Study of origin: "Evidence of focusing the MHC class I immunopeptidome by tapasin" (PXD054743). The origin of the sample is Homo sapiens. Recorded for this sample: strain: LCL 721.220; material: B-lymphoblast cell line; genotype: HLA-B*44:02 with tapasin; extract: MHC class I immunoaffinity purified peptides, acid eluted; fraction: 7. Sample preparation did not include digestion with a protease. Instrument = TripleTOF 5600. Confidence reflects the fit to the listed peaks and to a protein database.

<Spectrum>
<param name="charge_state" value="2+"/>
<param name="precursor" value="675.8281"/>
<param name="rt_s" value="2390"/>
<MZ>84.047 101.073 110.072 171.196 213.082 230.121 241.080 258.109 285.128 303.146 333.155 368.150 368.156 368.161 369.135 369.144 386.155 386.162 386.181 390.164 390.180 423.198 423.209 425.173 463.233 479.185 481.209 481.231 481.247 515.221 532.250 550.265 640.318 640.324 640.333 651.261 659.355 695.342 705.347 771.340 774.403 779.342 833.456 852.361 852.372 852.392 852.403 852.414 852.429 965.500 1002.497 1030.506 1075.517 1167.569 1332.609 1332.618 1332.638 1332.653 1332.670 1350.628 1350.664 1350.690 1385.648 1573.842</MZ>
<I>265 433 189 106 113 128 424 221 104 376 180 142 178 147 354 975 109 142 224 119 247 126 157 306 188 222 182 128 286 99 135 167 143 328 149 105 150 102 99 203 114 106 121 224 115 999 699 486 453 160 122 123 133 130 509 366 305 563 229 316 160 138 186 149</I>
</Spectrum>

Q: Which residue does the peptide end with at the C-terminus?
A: Residue: phenylalanine (F).

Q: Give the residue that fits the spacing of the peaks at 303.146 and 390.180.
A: A residue mass of 87.032, that of serine (S), matches the observed gap of 87.034.

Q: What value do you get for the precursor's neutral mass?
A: 1349.642 Da, found by subtracting 1.00728 from the m/z and multiplying the difference by 2.

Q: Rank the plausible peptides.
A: QEQLPDLHSHF
Match confidence: 0.99

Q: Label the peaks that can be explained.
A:
b3-NH3+	369.144
y7+	852.403
b2-NH3+	241.080
y2+	303.146
b8++	481.247
y3+	390.180
b2+	258.109
H immonium	110.072
int PDLH	463.233
b3-H2O+	368.156
int PDLHS	550.265
y8+	965.500
y5+	640.318
b3+	386.162
y9-H2O+	1075.517
b10-H2O+	1167.569
b9-H2O+	1030.506